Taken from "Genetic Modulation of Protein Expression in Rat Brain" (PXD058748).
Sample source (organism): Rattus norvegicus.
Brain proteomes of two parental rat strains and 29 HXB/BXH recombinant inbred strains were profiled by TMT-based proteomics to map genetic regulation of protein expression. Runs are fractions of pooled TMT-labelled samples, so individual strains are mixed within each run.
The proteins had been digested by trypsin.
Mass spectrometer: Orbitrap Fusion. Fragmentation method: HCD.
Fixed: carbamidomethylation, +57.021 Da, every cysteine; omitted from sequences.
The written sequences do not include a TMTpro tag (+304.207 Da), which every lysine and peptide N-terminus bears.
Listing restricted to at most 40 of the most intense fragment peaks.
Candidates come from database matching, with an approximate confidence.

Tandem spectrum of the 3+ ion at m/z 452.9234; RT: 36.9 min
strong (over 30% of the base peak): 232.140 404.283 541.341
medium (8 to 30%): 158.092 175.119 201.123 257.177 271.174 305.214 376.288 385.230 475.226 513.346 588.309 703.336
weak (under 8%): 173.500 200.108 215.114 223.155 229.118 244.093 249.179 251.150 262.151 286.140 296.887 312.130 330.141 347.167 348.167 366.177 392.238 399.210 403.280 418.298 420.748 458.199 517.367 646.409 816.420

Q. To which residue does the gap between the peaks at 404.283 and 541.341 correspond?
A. They sit 137.058 apart, and that matches histidine (H) (residue mass 137.059).

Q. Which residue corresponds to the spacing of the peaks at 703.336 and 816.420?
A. Delta = 113.084; match: leucine or isoleucine (L/I) (residue mass 113.084).

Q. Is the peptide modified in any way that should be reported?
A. Negative.

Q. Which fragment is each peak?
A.
158.092  y1-NH3
175.119  y1
201.123  internal ID-CO
215.114  y2-NH3
223.155  internal HI-CO
229.118  internal ID
232.140  y2
244.093  internal GAD
251.150  internal HI
271.174  b2++
286.140  internal DIG
305.214  tag ion
330.141  y3-NH3
347.167  y3
366.177  internal HID
376.288  a1
385.230  b4++
404.283  b1
458.199  y5-NH3
475.226  y5
513.346  a2
541.341  b2
588.309  y6
703.336  y7
816.420  y8

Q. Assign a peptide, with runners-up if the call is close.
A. VHIDIGADGR (almost certain, 99%)